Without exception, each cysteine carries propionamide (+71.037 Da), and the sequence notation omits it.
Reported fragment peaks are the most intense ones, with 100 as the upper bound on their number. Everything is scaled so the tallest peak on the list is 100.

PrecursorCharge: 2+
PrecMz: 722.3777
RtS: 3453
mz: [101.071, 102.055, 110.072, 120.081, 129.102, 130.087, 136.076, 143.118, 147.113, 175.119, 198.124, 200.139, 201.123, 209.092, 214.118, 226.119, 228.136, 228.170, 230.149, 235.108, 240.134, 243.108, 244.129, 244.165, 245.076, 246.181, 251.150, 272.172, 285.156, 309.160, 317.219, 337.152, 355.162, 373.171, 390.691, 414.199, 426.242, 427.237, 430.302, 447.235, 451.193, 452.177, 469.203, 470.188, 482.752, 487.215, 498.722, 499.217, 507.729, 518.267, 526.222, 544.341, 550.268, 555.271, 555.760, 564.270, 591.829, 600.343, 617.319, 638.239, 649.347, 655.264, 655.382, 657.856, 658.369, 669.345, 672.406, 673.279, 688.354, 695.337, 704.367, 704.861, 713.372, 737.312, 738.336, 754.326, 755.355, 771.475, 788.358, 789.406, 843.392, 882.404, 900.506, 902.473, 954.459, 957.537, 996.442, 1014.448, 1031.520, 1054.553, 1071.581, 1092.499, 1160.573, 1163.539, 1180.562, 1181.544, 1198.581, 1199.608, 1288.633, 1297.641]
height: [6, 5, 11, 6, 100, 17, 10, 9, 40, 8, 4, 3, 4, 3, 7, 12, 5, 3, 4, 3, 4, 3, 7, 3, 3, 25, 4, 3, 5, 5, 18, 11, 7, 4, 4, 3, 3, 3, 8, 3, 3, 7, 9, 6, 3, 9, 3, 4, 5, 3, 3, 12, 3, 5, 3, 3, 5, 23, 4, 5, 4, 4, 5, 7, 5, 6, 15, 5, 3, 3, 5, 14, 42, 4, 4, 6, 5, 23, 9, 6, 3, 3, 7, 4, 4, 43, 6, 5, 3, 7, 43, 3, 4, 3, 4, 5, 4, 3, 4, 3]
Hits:
#1 EDKNGEVQNLAVK (99%)
Modifications: none
Molecular formula: C60H102N18O23
Share of listed intensity explained: 69%
Backbone bonds with an ion: 11 of 12
Neutral mass: 1442.741 Da
Peak annotations: 129.10 = y1-H2O | 1071.58 = y10 | 957.54 = y9 | 713.37 = parent-H2O++ | 147.11 = y1 | 246.18 = y2 | 771.48 = y7 | 600.34 = y11++ | 317.22 = y3 | 130.09 = y1-NH3 | 672.41 = y6 | 544.34 = y5 | 469.20 = b4-H2O | 487.22 = b4 | 430.30 = y4 | 657.86 = y12++ | 355.16 = b3-H2O | 1054.55 = y10-NH3 | 244.13 = internal DK | 996.44 = b9-H2O | 101.07 = imm(Q) | 470.19 = b4-NH3 | 102.06 = a1 | 555.27 = b10-H2O++ | 673.28 = b6 | 1181.54 = b11-NH3 | 507.73 = b9++ | 228.14 = internal VQ | 655.38 = y6-NH3 | 591.83 = y11-NH3++ | 1014.45 = b9 | 649.35 = y12-NH3++ | 655.26 = b6-H2O | 1198.58 = b11 | 499.22 = b9-NH3++ | 373.17 = b3 | 1180.56 = b11-H2O | 498.72 = b9-H2O++ | 228.17 = y2-H2O | 882.40 = b8-H2O | 555.76 = b10-NH3++ | 1297.64 = b12 | 564.27 = b10++ | 526.22 = b5-H2O | 245.08 = b2 | 243.11 = internal QN | 200.14 = internal VQ-CO | 414.20 = internal GEVQ

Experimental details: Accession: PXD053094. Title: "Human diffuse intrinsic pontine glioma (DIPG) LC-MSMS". This sample is of Homo sapiens origin. Experimental condition: material: anti-Flag immunoprecipitate from whole-cell lysate; extract: Flag affinity pull-down, SDS-PAGE gel bands. Cleavage enzyme: trypsin. The measurements used Q Exactive HF as the mass spectrometer and HCD for fragmentation.